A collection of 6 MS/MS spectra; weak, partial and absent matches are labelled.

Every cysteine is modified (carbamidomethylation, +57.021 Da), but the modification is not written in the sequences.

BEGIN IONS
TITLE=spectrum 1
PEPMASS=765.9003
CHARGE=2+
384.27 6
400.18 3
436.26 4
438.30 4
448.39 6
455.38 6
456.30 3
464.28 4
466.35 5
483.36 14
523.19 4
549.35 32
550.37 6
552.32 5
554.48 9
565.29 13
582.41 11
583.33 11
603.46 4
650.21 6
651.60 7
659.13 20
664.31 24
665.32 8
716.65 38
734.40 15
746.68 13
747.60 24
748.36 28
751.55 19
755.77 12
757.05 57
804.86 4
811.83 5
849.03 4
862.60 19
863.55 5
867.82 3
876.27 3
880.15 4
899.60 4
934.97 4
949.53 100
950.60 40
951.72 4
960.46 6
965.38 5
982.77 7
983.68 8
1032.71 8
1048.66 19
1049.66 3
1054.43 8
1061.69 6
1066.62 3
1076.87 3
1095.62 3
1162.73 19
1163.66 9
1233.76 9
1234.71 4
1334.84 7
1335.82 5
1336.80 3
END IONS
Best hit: no reliable match

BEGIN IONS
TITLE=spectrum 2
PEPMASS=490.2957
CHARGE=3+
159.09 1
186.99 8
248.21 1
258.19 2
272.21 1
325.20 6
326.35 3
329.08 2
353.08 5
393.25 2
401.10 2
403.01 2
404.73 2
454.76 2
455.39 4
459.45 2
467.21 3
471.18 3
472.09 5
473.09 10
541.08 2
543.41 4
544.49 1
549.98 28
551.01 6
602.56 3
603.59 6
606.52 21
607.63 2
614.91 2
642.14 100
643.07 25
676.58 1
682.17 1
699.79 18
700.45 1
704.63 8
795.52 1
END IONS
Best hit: ADALNSLKLPVTVK
Estimated confidence: fairly high
Alternative assignments: none
Peak identities: y12^2+ at 642.14, y10^2+ at 549.98, y11^2+ at 606.52, y13^2+ at 699.79, b2 at 186.99, y5 at 543.41, b5-H2O at 467.21, y11^3+ at 404.73, b9-H2O^2+ at 454.76, y5 isotope at 544.49

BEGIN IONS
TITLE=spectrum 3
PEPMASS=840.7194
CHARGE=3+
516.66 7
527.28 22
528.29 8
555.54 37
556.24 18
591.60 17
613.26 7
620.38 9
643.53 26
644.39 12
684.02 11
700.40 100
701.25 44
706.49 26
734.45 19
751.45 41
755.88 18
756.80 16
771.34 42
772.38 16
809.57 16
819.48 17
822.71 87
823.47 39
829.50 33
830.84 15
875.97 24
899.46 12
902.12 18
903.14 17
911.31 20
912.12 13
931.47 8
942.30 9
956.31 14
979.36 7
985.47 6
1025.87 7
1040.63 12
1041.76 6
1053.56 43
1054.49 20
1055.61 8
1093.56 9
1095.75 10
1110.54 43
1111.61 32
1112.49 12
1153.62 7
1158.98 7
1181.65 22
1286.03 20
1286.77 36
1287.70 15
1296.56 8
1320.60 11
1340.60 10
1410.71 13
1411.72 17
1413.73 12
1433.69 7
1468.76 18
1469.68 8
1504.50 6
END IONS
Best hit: no confident match

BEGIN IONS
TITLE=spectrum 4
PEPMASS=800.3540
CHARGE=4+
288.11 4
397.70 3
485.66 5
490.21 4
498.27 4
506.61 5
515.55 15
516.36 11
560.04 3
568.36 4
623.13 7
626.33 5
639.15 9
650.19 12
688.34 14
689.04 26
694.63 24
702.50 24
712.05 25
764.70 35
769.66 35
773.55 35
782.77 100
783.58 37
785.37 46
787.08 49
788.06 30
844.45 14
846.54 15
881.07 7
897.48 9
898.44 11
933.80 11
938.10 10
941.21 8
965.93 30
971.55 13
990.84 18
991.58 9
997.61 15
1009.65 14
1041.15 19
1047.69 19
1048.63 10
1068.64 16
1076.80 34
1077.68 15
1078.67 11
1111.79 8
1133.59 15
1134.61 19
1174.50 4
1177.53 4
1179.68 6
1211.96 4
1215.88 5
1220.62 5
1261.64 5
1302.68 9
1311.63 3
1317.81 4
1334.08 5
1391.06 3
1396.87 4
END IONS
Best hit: DAVSDLADEHDHGSQTSNNSANSSGWDIIR
Estimated confidence: fairly high
Alternative assignments: none
Peak identities: b23^3+ at 785.37, b21^2+ at 1076.80, b20^3+ at 694.63, y5 at 702.50, b20^2+ at 1041.15, y9 at 1047.69, y7 at 846.54, b19^2+ at 997.61, b9-H2O at 898.44, b27^3+ or y8 at 933.80, y9 isotope at 1048.63, y12-NH3 at 1302.68, b24^2+ at 1220.62, y4-H2O at 498.27, y2 at 288.11, y10^2+ at 560.04

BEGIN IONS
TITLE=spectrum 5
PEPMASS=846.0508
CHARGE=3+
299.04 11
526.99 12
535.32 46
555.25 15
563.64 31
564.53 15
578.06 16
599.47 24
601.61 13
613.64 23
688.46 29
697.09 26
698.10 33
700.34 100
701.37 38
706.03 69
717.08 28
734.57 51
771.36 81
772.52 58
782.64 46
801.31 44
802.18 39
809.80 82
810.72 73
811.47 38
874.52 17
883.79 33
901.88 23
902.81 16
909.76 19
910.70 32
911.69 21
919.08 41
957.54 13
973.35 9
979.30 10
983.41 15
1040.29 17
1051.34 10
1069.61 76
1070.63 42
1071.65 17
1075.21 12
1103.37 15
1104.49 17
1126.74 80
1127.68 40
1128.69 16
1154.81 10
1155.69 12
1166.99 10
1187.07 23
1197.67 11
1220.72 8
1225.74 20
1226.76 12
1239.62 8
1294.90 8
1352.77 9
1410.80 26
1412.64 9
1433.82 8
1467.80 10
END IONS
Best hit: no confident match

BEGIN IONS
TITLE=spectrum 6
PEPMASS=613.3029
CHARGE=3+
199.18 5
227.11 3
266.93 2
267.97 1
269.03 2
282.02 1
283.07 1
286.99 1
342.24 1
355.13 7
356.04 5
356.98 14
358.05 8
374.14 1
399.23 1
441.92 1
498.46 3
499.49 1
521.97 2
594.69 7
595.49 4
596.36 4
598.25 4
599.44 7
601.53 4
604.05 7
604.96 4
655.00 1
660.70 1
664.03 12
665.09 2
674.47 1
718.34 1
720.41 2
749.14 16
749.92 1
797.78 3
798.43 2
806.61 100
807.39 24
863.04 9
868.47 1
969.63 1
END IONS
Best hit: IIDGLEGDSSHAPPSSGAK
Estimated confidence: fairly high
Alternative assignments: none
Peak identities: y17^2+ at 806.61, y16^2+ at 749.14, y14^2+ at 664.03, y18^2+ at 863.04, y13^2+ at 599.44, a2 at 199.18, b12^2+ at 598.25, b2 at 227.11

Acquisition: Source species: Populus tremula x Populus alba. Digestion: trypsin. The data come from LTQ Orbitrap Velos. Low-resolution MS/MS; allow 0.5 m/z on fragment masses.